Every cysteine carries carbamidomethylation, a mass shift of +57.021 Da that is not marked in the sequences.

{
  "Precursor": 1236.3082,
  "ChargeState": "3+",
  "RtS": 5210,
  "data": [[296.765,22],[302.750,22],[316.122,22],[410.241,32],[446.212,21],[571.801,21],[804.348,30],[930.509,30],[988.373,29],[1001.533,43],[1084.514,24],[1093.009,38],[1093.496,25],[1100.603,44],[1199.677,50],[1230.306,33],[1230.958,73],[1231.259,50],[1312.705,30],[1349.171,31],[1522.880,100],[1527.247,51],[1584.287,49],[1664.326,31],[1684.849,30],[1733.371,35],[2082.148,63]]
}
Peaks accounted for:
y8: 930.51
y9 +A: 1001.53
y10 +V: 1100.60
y11 +V: 1199.68
y14 +PLL: 1522.88
y19: 2082.15
y27++: 1527.25
y31++: 1733.37
b19++: 1093.01
b4-H2O: 410.24
b19-NH3++: 1084.51
precursor-H2O+++: 1230.31
Match: QIVSILNKDSETCHPDAFEPLLVVATELLNQGR
Chance of being right: 90%
Mods: only the fixed ones
Theoretical neutral mass: 3705.9036 Da
Error: -0.2 ppm
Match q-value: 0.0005
Organism: Aspergillus brasiliensis
Observed mass: 3705.903 Da

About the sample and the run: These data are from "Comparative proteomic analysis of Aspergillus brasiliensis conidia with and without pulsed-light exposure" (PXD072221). The sample was sourced from Aspergillus brasiliensis CBS 101740. Experimental condition: strain: CBS 101740; material: conidia; treatment: pulsed light; dose: 1.24 J/cm2. For digestion, trypsin was used. Measured on Q Exactive HF.